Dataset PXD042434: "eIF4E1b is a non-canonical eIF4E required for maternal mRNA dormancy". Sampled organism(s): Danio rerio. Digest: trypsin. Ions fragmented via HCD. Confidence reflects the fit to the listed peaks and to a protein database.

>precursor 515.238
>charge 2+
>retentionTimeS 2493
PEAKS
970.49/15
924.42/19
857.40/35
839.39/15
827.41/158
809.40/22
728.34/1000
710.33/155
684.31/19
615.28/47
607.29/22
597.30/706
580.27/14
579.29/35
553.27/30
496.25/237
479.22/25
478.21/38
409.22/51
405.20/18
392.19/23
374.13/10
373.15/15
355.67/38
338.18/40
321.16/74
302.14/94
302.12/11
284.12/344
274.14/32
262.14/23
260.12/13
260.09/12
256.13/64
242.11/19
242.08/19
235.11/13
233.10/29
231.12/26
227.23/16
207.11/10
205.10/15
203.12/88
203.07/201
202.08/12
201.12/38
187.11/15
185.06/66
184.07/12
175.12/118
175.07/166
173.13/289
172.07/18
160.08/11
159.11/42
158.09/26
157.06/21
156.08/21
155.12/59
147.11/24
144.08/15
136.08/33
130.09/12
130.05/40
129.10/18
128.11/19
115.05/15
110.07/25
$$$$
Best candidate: DSVMTSAYR, 0.99
Elemental formula: C42H68N12O16S
Share of listed intensity explained: 79%
Bonds covered: 7 of 8
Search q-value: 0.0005
Protein match: Eukaryotic translation initiation factor 4E transporter isoform X1 (eif4enif1, A0AC58JRD3)
Measured neutral mass: 1028.461 Da
Stretches of unproven order: D1-S2
Identified fragments:
136.08 Imm-Y
158.09 y1-NH3
159.11 internal SV-CO
175.07 a2
175.12 y1
185.06 b2-H2O
187.11 internal SV
203.07 b2
203.12 internal VM-CO
205.10 internal MT-CO
207.11 internal AY-CO
231.12 internal VM
233.10 internal MT
235.11 internal AY
242.11 internal TSA-H2O
260.12 internal TSA
274.14 a3
284.12 b3-H2O
302.14 b3
321.16 y2-NH3
338.18 y2
355.67 y6-H2O++
392.19 y3-NH3
405.20 y7-H2O++
409.22 y3
479.22 y4-NH3
496.25 y4
579.29 y5-H2O
580.27 y5-NH3
597.30 y5
710.33 y6-H2O
728.34 y6
809.40 y7-H2O
827.41 y7